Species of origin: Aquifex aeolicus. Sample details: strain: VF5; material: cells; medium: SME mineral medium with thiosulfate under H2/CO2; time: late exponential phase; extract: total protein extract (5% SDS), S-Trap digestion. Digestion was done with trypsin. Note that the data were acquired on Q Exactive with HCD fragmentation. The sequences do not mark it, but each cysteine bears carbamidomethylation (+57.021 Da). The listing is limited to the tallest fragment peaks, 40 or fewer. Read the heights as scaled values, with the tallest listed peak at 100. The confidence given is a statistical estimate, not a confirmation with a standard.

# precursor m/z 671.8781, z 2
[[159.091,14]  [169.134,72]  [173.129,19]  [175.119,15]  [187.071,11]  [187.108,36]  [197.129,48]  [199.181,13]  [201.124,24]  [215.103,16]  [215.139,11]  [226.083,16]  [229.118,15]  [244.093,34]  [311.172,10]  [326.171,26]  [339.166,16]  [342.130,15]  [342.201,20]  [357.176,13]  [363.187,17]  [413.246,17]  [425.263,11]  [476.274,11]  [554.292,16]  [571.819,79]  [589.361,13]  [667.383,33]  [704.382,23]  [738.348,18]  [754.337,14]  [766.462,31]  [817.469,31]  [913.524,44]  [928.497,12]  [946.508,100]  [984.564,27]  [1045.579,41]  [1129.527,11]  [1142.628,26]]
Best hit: LSPVEIDILTDK
Est. probability: 0.99
Close rivals: none found
Elemental formula: C60H103N13O21
Monoisotopic mass: 1341.7391 Da
Precursor mass error: +1.9 ppm
Share of listed intensity explained: 43%
Backbone bonds with an ion: 8 of 11
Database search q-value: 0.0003
Source protein: Cyclic di-GMP-binding protein (aq_1400, O67400)
Location: 158-169
Species: Aquifex aeolicus
Neutral mass: 1341.742 Da
Stretches of unproven order: L1-S2, T10-K12
Assigned peaks:
[[159.091,14] [unknown]  [169.134,72] [unknown]  [173.129,19] [a2]  [175.119,15] [unknown]  [187.071,11] [unknown]  [187.108,36] [unknown]  [197.129,48] [unknown]  [199.181,13] [unknown]  [201.124,24] [b2]  [215.103,16] [unknown]  [215.139,11] [unknown]  [226.083,16] [unknown]  [229.118,15] [unknown]  [244.093,34] [unknown]  [311.172,10] [unknown]  [326.171,26] [int(PVE)]  [339.166,16] [unknown]  [342.130,15] [unknown]  [342.201,20] [int(VEI)]  [357.176,13] [unknown]  [363.187,17] [y3]  [413.246,17] [unknown]  [425.263,11] [unknown]  [476.274,11] [y4]  [554.292,16] [unknown]  [571.819,79] [y10++]  [589.361,13] [y5]  [667.383,33] [unknown]  [704.382,23] [y6]  [738.348,18] [unknown]  [754.337,14] [unknown]  [766.462,31] [unknown]  [817.469,31] [y7]  [913.524,44] [unknown]  [928.497,12] [y8-H2O]  [946.508,100] [y8]  [984.564,27] [unknown]  [1045.579,41] [y9]  [1129.527,11] [unknown]  [1142.628,26] [y10]]